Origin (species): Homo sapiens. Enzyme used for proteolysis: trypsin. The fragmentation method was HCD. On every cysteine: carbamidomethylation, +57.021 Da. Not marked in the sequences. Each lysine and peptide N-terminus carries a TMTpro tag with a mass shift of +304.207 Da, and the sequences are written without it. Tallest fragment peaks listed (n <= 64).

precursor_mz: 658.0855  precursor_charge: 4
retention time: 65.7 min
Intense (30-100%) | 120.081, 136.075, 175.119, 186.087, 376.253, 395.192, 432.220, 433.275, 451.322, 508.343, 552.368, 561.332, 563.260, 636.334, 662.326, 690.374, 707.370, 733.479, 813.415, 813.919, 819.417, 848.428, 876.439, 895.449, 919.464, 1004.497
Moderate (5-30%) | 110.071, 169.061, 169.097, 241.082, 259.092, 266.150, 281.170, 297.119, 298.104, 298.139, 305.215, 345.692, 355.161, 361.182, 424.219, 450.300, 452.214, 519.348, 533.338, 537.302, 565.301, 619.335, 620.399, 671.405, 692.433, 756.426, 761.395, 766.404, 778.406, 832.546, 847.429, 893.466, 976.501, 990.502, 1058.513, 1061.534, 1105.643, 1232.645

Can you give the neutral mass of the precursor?
From (m/z − 1.00728) × 4 we get 2628.313 Da.

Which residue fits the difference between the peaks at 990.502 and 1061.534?
Subtraction gives 71.032, which matches the residue mass of alanine (A) (71.037).

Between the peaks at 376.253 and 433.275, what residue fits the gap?
Spacing 57.022 -> glycine (G), residue mass 57.021.

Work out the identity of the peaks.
[(175.12, "y1 +R"), (361.18, "y3 +AD"), (432.22, "y4 +A"), (563.26, "y5 +M"), (662.33, "y6 +V"), (761.40, "y7 +V"), (848.43, "y8 +S"), (919.46, "y9 +A"), (990.50, "y10 +A"), (1061.53, "y11 +A"), (813.42, "y17++"), (376.25, "b1 +A"), (433.28, "b2 +G"), (561.33, "b3 +Q"), (690.37, "b4 +E"), (819.42, "b5 +E"), (876.44, "b6 +G"), (1004.50, "b7 +Q"), (533.34, "a3"), (976.50, "a7"), (169.10, "internal PA"), (186.09, "internal GQ"), (241.08, "internal EE-H2O"), (259.09, "internal EE"), (266.15, "internal PPA"), (298.14, "internal PAE"), (355.16, "internal PAEG"), (395.19, "internal PPAE"), (452.21, "internal PPAEG"), (565.30, "internal PPAEGL"), (305.22, "cleaved tag"), (813.92, "y17++ M+1")]

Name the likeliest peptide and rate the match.
AGQEEGQPPAEGLAAASVVMAADR (0.99)

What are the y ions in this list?
y1, y3, y4, y5, y6, y7, y8, y9, y10, y11 and y17.

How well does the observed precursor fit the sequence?
theoretical_mz=658.0857; error=-0.4 ppm.

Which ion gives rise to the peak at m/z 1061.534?
You are looking at y11 at m/z 1061.534, which corresponds to the last 11 residues (AAASVVMAADR), charge 1+.